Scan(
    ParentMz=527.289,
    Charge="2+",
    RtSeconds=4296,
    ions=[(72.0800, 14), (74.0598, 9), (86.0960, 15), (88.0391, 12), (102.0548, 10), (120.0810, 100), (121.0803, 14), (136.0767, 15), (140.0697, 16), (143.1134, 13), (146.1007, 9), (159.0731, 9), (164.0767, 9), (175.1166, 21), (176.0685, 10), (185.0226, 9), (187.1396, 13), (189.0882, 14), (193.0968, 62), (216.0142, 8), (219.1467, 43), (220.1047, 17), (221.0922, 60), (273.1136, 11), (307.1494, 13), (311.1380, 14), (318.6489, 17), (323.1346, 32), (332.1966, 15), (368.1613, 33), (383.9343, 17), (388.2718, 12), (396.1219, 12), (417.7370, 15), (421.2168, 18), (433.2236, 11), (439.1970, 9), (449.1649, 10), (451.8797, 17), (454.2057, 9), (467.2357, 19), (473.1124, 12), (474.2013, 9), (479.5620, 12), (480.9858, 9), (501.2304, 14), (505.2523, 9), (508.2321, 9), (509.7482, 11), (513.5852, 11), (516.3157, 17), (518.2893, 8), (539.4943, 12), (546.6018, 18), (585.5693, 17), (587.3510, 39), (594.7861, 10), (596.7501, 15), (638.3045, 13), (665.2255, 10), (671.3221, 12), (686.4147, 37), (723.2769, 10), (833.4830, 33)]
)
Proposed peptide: GYFVAEVLR (confident, 99%)
Chemical formula: C50H76N12O13; Bond coverage: 5 of 8; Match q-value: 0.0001
Peaks accounted for:
Imm-V 72.0800
Imm-L/I 86.0960
Imm-E 102.0548
Imm-F 120.0810
Imm-Y 136.0767
y1 175.1166
a2 193.0968
b2 221.0922
internal-YF 311.1380
b3 368.1613
b4 467.2357
y4 516.3157
precursor-H2O++ 518.2893
y5 587.3510
y6 686.4147
y7 833.4830

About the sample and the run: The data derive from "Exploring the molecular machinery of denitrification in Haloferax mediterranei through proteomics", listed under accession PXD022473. Organism of origin: Haloferax mediterranei ATCC 33500. Conditions of this sample: strain: R-4 (ATCC 33500); material: membrane fraction (detergent micelles); genotype: wild type; treatment: anaerobic with 50 mM nitrate (denitrifying); time: 6 days anaerobic incubation; medium: 20% salt water with 0.5% yeast extract; extract: Triton X-100 solubilised membrane proteins; method: reversed-phase peptide LC, positive ESI QTOF, Auto MS/MS. Peptides were generated by digestion with trypsin. Fragmentation by CID.